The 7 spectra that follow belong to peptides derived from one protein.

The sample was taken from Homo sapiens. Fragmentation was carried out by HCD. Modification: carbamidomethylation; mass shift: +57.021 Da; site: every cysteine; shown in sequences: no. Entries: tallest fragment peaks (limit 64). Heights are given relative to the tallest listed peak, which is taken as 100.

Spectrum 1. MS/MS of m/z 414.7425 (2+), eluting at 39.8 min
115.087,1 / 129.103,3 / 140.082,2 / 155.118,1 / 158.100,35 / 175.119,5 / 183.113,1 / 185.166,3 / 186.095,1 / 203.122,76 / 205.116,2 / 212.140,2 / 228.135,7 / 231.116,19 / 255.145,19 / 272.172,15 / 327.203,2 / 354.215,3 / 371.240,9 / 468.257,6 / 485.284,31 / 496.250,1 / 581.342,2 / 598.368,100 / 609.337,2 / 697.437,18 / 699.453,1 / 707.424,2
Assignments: 175.119 y1 | 203.122 a2 | 228.135 internal LN | 231.116 b2 | 255.145 y2-NH3 | 272.172 y2 | 327.203 internal VLN | 354.215 y3-NH3 | 371.240 y3 | 468.257 y4-NH3 | 485.284 y4 | 581.342 y5-NH3 | 598.368 y5 | 697.437 y6
Best candidate: MVLNVPR
Assignment confidence: 0.99

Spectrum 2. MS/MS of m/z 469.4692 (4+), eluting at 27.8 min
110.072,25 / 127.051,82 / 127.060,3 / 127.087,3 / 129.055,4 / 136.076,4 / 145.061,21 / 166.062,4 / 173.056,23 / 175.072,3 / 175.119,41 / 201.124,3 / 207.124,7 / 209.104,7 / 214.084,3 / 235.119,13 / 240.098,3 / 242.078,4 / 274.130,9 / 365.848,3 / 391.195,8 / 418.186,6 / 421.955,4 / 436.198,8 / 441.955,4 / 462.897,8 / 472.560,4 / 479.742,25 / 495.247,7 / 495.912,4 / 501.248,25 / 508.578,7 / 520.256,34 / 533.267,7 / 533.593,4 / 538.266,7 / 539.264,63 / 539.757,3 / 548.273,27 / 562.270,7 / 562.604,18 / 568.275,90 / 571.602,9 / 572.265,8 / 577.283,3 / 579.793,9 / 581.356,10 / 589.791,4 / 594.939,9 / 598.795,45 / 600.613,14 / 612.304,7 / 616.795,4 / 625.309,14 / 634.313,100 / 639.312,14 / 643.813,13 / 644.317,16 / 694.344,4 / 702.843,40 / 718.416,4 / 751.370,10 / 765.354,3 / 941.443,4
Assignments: 110.072 Imm-H | 136.076 Imm-Y | 145.061 a2 | 173.056 b2 | 207.124 internal PH-CO | 209.104 internal HA | 235.119 internal PH | 242.078 b3-H2O | 365.848 y8^3 | 479.742 y7^2 | 501.248 y12^3 | 520.256 y13^3 | 539.264 y14^3 | 539.757 y8-NH3^2 | 548.273 y8^2 | 568.275 y15^3 | 589.791 y9-H2O^2 | 598.795 y9^2 | 625.309 y10-H2O^2 | 634.313 y10^2 | 639.312 y5 | 702.843 y11^2 | 751.370 y12^2 | 941.443 y7-NH3
Best candidate: GDSGGPHATHYRGTWYL
Assignment confidence: 0.99

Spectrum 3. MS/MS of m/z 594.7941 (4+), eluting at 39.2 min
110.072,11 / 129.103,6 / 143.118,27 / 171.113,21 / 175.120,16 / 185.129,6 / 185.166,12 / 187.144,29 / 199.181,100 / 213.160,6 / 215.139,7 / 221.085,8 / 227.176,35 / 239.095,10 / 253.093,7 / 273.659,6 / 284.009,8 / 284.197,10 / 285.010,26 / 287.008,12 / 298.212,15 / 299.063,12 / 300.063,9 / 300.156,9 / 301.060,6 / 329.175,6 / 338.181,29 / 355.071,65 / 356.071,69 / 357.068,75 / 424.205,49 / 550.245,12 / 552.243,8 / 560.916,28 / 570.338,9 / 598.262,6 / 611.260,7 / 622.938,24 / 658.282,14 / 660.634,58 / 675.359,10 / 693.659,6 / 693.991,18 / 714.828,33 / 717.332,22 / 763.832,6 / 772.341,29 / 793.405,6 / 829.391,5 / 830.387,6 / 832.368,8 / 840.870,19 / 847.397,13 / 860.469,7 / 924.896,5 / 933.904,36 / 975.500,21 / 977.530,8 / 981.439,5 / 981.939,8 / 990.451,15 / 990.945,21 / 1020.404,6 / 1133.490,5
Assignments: 110.072 Imm-H | 143.118 internal AV-CO | 171.113 internal AV | 175.120 y1 | 185.129 internal IA | 185.166 internal VL-CO | 199.181 a2 | 213.160 internal VL | 227.176 b2 | 253.093 internal HD | 273.659 y4^2 | 284.197 internal IAV | 298.212 b3 | 300.156 internal LGE | 329.175 y5-H2O^2 | 338.181 y5^2 | 424.205 y7^2 | 550.245 y9^2 | 560.916 y14^3 | 622.938 y16^3 | 658.282 y11^2 | 660.634 y17^3 | 675.359 y5 | 693.659 y18^3 | 714.828 y12^2 | 717.332 y19^3 | 763.832 y13-NH3^2 | 772.341 y13^2 | 829.391 y7-H2O | 830.387 y7-H2O+i | 840.870 y14^2 | 847.397 y7 | 924.896 y16-H2O^2 | 933.904 y16^2 | 981.439 y17-H2O^2 | 981.939 y17-NH3^2 | 990.451 y17^2 | 990.945 y17^2+i
Best candidate: LIAVLGEHDLSEHDGDEQSRR
Assignment confidence: 0.99

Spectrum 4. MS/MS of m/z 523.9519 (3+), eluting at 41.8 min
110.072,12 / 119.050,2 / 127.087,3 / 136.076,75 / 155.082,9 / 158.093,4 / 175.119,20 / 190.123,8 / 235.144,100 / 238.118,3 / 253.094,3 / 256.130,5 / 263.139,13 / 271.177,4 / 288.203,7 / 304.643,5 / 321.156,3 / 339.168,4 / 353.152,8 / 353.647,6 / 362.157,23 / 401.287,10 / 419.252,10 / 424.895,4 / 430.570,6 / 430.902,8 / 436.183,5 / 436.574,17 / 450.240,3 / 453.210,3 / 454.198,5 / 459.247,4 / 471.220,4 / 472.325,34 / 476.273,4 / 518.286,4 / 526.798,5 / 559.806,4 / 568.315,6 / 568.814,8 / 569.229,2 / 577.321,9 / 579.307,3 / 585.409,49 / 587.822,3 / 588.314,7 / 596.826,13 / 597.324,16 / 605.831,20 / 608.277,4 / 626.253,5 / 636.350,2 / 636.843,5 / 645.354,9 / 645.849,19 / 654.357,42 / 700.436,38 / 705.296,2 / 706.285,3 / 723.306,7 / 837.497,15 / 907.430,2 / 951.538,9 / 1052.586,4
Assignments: 110.072 Imm-H | 127.087 internal PG-CO | 136.076 Imm-Y | 155.082 internal PG | 158.093 y1-NH3 | 175.119 y1 | 235.144 a2 | 238.118 internal PGT-H2O | 253.094 internal HD | 256.130 internal PGT | 263.139 b2 | 271.177 y2-NH3 | 288.203 y2 | 401.287 y3 | 419.252 y7^2 | 436.574 y12^3 | 471.220 internal PGTTN | 472.325 y4 | 476.273 y8^2 | 526.798 y9^2 | 568.315 y10-H2O^2 | 568.814 y10-H2O^2+i | 577.321 y10^2 | 585.409 y5 | 596.826 y11-H2O^2 | 597.324 y11-NH3^2 | 605.831 y11^2 | 608.277 internal PGTTNH | 645.354 y12-H2O^2 | 645.849 y12-NH3^2 | 654.357 y12^2 | 700.436 y6 | 837.497 y7 | 951.538 y8 | 1052.586 y9
Best candidate: YVPGTTNHDIALLR
Assignment confidence: 0.99

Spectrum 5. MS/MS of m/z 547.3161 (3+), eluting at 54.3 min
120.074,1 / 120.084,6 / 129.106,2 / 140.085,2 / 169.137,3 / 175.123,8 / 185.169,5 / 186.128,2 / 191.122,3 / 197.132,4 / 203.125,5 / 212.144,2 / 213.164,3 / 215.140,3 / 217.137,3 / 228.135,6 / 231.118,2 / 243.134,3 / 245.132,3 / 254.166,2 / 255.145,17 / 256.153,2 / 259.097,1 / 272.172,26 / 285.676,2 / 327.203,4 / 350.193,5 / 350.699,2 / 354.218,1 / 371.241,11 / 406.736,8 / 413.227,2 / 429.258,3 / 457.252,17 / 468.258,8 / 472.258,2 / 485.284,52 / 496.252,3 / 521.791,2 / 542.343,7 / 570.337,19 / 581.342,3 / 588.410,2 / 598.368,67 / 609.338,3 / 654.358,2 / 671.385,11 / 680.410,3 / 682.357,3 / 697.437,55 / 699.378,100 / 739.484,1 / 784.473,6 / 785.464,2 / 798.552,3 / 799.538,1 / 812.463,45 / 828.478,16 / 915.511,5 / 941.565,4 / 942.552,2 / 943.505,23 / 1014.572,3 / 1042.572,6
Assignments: 215.140 internal LE-CO | 217.137 internal LM-CO | 228.135 internal LN | 231.118 internal MV | 243.134 internal LE | 245.132 internal LM | 255.145 y2-NH3 | 272.172 y2 | 327.203 internal VLN | 350.193 b7^2 | 354.218 y3-NH3 | 371.241 y3 | 406.736 b8^2 | 429.258 a5 | 457.252 b5 | 468.258 y4-NH3 | 472.258 b9^2 | 485.284 y4 | 521.791 b10^2 | 542.343 a6 | 570.337 b6 | 581.342 y5-NH3 | 598.368 y5 | 671.385 a7 | 680.410 y6-NH3 | 682.357 b7-NH3 | 697.437 y6 | 699.378 b7 | 784.473 a8 | 812.463 b8 | 828.478 y7 | 915.511 a9 | 941.565 y8 | 943.505 b9 | 1014.572 a10 | 1042.572 b10
Best candidate: RGATALELMVLNVPR
Assignment confidence: 0.99

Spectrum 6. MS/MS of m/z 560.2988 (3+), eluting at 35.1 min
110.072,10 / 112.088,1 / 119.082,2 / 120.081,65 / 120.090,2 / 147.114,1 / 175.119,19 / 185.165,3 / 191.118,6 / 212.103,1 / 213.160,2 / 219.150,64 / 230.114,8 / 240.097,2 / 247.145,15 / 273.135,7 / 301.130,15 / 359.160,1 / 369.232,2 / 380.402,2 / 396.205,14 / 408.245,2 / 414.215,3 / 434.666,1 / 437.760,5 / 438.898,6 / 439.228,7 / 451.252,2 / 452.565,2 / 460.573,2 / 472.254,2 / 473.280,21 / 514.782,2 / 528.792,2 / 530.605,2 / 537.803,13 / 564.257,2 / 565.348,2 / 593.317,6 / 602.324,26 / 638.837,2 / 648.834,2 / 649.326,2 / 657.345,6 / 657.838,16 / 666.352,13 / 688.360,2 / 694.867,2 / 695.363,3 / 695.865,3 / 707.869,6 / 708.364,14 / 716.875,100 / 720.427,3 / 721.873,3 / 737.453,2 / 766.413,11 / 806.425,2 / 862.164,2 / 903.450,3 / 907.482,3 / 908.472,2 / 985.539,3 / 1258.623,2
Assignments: 110.072 Imm-H | 112.088 Imm-R-NH3 | 120.081 Imm-F | 175.119 y1 | 185.165 internal VL-CO | 212.103 internal TQ-H2O | 213.160 internal VL | 219.150 a2 | 230.114 internal TQ | 247.145 b2 | 359.160 internal TQE | 369.232 y6^2 | 437.760 y7^2 | 451.252 y3-NH3 | 473.280 y8^2 | 528.792 y9-H2O^2 | 537.803 y9^2 | 593.317 y10-H2O^2 | 602.324 y10^2 | 657.345 y11-H2O^2 | 657.838 y11-NH3^2 | 666.352 y11^2 | 707.869 y12-H2O^2 | 708.364 y12-NH3^2 | 716.875 y12^2 | 720.427 y6-NH3 | 737.453 y6 | 766.413 y13^2
Best candidate: FVTQEEAHGVLHRR
Assignment confidence: 0.99

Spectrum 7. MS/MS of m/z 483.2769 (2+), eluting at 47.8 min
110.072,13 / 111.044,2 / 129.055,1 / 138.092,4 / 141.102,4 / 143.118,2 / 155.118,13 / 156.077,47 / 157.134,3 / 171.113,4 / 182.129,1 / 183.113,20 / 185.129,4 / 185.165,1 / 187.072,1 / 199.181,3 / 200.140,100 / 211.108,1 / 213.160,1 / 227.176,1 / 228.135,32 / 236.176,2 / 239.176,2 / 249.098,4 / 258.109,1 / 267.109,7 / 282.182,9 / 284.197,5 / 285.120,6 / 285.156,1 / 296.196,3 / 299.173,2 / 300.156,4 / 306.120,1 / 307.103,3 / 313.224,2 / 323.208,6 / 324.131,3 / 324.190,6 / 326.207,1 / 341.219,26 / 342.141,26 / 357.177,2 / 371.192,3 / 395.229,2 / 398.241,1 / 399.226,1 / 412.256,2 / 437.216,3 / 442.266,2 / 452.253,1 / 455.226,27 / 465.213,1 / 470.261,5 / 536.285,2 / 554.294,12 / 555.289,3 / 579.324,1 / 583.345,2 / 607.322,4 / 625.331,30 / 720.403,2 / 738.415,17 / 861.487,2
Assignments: 110.072 Imm-H | 143.118 internal AV-CO | 156.077 y1 | 157.134 internal IA-CO | 171.113 internal AV | 185.129 internal IA | 185.165 internal VL-CO | 187.072 internal GE | 199.181 internal LI-CO | 200.140 a2 | 211.108 b2-NH3 | 213.160 internal VL | 227.176 internal LI | 228.135 b2 | 267.109 y2-H2O | 284.197 internal IAV | 285.120 y2 | 300.156 internal LGE | 313.224 a3 | 323.208 b3-H2O | 324.131 y3-H2O | 324.190 b3-NH3 | 341.219 b3 | 342.141 y3 | 395.229 b4-NH3 | 399.226 internal VLGE | 412.256 b4 | 437.216 y4-H2O | 455.226 y4 | 536.285 y5-H2O | 554.294 y5 | 607.322 y6-H2O | 625.331 y6 | 720.403 y7-H2O | 738.415 y7
Best candidate: NLIAVLGEH
Assignment confidence: 0.99

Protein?
Coagulation factor VII (F7, P08709).

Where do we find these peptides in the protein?
FVTQEEAHGVLHRR (45-58), NLIAVLGEH (263-271), LIAVLGEHDLSEHDGDEQSRR (264-284), YVPGTTNHDIALLR (294-307), RGATALELMVLNVPR (350-364), MVLNVPR (358-364), GDSGGPHATHYRGTWYL (402-418).

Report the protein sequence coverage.
82/466 residues (18%).